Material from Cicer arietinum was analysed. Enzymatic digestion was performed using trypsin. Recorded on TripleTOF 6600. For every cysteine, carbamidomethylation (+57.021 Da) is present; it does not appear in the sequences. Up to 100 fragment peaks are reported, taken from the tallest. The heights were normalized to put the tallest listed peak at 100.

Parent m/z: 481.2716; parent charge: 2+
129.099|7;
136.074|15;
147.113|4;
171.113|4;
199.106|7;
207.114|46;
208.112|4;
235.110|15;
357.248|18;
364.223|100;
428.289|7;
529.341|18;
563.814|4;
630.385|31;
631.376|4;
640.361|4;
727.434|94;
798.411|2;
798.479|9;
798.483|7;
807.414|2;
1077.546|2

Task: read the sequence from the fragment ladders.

The neutral mass calculated from the precursor m/z 481.2716 and charge 2+ is 960.529 Da.

Series: y; read from: C-terminus; start: water plus a proton (19.018):
y1 147.113: +128.095 = K
y3 357.248: +210.135 = a gap consistent with L/I + P
y4 428.289: +71.041 = A
y5 529.341: +101.052 = T
y6 630.385: +101.044 = T
y7 727.434: +97.049 = P
y8 798.479: +71.045 = A
End of the y ladder to MH+: 163.06 = Y

These steps get as far as YAPTTA[gap 210.135]K, leaving the gaps open.

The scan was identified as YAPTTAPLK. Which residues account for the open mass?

- PL: calculated 210.137, observed 210.135
Total: 960.528 Da calculated, 960.529 Da from the precursor.

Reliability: secure
What each peak is:
  364.223 y_7++
  727.434 y_7
  207.114 a_2
  630.385 y_6
  357.248 y_3
  529.341 y_5
  136.074 immonium Y
  235.110 b_2
  798.479 y_8
  428.289 y_4
  147.113 y_1